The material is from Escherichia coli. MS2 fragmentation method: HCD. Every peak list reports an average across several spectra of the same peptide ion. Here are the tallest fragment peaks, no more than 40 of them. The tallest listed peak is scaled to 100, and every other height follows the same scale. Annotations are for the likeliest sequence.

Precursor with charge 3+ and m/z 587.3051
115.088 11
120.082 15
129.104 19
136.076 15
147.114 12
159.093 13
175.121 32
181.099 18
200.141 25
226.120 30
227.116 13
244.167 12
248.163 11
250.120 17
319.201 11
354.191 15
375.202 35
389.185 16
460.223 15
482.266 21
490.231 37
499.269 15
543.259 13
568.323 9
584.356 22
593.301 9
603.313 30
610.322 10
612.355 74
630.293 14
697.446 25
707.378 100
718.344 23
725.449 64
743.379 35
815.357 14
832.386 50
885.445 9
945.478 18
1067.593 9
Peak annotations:
175.121	y1 +R
375.202	y3 +AE
490.231	y4 +D
603.313	y5 +L
718.344	y6 +D
832.386	y7 +N
945.478	y8 +I
815.357	y7-NH3
Leading candidate: M(ox)SRPTIIINDLDAER [secure]
Calculated monoisotopic mass: 1758.8934 Da
Cleavages seen: 7 of 14
Protein's organism: Escherichia coli